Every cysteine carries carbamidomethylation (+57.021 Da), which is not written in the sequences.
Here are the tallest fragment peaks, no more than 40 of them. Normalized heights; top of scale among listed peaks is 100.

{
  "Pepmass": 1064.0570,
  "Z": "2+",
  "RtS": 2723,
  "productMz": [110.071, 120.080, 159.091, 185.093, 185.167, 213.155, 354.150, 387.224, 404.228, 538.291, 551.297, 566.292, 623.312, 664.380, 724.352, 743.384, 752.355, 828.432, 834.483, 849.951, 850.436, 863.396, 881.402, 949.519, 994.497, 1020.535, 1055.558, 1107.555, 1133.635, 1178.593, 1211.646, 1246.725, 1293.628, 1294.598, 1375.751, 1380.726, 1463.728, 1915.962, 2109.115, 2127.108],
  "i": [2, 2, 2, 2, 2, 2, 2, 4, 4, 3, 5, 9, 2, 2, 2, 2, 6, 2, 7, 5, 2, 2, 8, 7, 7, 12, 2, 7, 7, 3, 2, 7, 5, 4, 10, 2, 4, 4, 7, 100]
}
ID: VITDHGEELLADAVLFATGR (confidence 0.99)
Formula: C94H151N25O31 | Theoretical neutral mass: 2126.1008 Da | Precursor error: -0.6 ppm | Explained intensity: 86% | Cleavages seen: 12 of 19 | Species: Cucumis melo | Order taken from the database: V1-D4, A13-V14, A17-R20
Interpreted peaks: 110.07 immonium H; 120.08 immonium F; 185.17 a2; 404.23 y4; 551.30 y5; 566.29 b5; 623.31 b6; 664.38 y6; 752.36 b7; 834.48 y8; 849.95 y16 2+; 863.40 b8-H2O; 881.40 b8; 949.52 y9; 994.50 b9; 1020.54 y10; 1055.56 p-NH3 2+; 1107.56 b10; 1133.64 y11; 1178.59 b11; 1246.73 y12; 1293.63 b12; 1375.75 y13; 1463.73 b14; 2127.11 p

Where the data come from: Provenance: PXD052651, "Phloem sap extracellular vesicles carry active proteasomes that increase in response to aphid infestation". Sample species: Cucumis melo var. momordica. Recorded for this sample: material: phloem sap extracellular vesicles. Digestion: trypsin. These spectra were measured on TripleTOF 5600.